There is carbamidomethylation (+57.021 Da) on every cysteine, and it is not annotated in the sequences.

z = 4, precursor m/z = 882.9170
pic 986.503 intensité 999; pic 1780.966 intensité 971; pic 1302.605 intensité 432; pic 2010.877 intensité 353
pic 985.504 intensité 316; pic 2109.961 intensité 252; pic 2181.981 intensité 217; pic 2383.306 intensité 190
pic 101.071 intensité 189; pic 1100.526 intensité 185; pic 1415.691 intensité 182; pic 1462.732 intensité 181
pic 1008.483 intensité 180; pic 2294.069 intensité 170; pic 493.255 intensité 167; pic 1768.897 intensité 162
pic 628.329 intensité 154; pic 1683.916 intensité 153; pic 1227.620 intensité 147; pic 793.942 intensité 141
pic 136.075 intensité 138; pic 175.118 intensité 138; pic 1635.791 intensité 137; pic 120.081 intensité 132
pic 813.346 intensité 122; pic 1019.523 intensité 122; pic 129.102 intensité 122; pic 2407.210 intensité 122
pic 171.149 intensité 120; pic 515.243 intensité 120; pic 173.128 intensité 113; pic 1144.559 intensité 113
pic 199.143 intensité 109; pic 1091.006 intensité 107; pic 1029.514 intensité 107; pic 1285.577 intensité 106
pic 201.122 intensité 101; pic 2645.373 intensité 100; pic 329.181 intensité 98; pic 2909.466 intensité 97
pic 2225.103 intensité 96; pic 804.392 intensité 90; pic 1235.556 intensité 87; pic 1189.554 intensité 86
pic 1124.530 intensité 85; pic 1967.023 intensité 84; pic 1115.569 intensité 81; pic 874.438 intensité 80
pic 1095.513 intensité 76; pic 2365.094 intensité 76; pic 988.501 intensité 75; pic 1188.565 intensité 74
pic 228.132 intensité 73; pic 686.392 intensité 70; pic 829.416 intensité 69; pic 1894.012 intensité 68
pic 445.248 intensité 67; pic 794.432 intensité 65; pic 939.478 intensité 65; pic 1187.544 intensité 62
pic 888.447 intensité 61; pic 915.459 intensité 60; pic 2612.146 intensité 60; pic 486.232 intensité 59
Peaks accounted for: 175.118 y1 +R, 813.346 y6, 1124.530 y9 +PTL, 2010.877 y16, 2109.961 y17 +V, 1091.006 y18++ +A, 2294.069 y19 +L, 2365.094 y20 +A, 2612.146 y22 +SC, 199.143 b2 +VV, 804.392 b9, 1235.556 b13, 986.503 b11-H2O, 171.149 a2, 101.071 immonium Q, 136.075 immonium Y
Putative IDs:
#1 VVYGGGAAEISCALAVSQEADK[Crotonyl]CPTLEQYAM[Oxidation]R - 25%
Precursor neutral mass: 3527.639 Da

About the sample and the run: Species listed for the study: Homo sapiens and Mus musculus. Sample details: method: HCD, Orbitrap MS/MS peak list (MaxQuant). enzyme=trypsin. Fragment peaks have been charge-reduced to 1+ wherever their charge could be determined.